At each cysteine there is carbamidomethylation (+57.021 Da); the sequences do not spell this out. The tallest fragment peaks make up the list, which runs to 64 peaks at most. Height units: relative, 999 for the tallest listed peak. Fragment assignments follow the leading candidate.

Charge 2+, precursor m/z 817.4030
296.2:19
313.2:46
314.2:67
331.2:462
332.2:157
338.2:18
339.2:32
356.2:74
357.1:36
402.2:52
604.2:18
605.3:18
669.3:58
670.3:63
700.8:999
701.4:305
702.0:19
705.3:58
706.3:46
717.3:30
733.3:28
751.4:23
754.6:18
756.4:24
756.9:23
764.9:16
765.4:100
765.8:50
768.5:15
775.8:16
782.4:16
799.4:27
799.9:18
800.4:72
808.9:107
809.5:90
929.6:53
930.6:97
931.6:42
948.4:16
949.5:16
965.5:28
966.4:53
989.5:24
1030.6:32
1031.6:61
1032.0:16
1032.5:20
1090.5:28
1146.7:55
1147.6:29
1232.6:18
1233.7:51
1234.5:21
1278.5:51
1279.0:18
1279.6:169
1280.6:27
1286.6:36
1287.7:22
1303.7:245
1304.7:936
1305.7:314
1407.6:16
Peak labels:
ion	m/z
y3	331.2
y4	402.2
y7	705.3
y9	965.5
y12	1278.5
b3	356.2
b6	669.3
b8	929.6
b9	1030.6
b11	1232.6
b12	1303.7
b13^2	700.8
b14^2	765.4
y3-H2O	313.2
y3-NH3	314.2
y8-H2O	800.4
b3-H2O	338.2
b3-NH3	339.2
b7-NH3	799.4
b12-NH3	1286.6
b12-NH3 iso1	1287.7
Candidates, best first:
- KVQPSEFLTDSAPQS, probability 0.99
Modified residues: none
Calculated monoisotopic mass: 1632.7995 Da
Precursor error: -4.9 ppm
Explained intensity: 45%
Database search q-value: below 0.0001
Species: Prymnesium parvum
Neutral mass: 1632.791 Da

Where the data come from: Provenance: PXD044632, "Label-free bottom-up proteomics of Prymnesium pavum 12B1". The sample is from Prymnesium parvum. Protease: trypsin. How were the spectra acquired? On Orbitrap Fusion, using CID. Low-resolution MS/MS; allow 0.5 m/z on fragment masses.